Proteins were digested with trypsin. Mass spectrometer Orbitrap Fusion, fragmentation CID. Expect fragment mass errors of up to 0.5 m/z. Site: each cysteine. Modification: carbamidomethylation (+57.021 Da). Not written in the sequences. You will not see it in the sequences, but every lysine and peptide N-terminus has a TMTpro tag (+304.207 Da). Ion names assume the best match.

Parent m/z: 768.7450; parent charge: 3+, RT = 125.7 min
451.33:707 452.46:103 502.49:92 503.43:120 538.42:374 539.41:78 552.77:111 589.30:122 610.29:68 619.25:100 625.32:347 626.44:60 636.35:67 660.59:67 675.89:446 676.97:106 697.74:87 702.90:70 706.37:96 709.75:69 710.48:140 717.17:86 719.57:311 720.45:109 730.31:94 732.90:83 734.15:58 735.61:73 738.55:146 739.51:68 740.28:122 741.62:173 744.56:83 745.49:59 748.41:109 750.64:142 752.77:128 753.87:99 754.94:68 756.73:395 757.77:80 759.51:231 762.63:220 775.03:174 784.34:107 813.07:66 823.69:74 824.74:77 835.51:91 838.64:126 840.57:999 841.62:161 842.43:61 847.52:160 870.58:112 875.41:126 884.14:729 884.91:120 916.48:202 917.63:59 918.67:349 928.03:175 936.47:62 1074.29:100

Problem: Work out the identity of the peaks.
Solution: 451.33 [y1]; 538.42 [y2]; 625.32 [y3]; 738.55 [y4]; 735.61 [y11++]; 706.37 [b4]; 835.51 [b5]; 619.25 [b9++]; 675.89 [b10++]; 719.57 [b11++]; 840.57 [b13++]; 884.14 [b14++]; 589.30 [b3-H2O]; 610.29 [b9-H2O++]; 775.03 [b12-H2O++]; 918.67 [b15-H2O++]; 452.46 [y1 iso1]; 539.41 [y2 iso1]; 626.44 [y3 iso1]; 739.51 [y4 iso1]

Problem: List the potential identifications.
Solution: ACAVETSVDLSEISSK
Confidence: 0.99

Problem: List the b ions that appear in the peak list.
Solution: b4, b5, b9, b10, b11, b13 and b14.

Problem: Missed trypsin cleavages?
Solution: Count: 0.

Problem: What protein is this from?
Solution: Cell division cycle-associated protein 2 (CDCA2, Q69YH5), residues 234 to 249.

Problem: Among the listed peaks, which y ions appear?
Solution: y1, y2, y3, y4 and y11.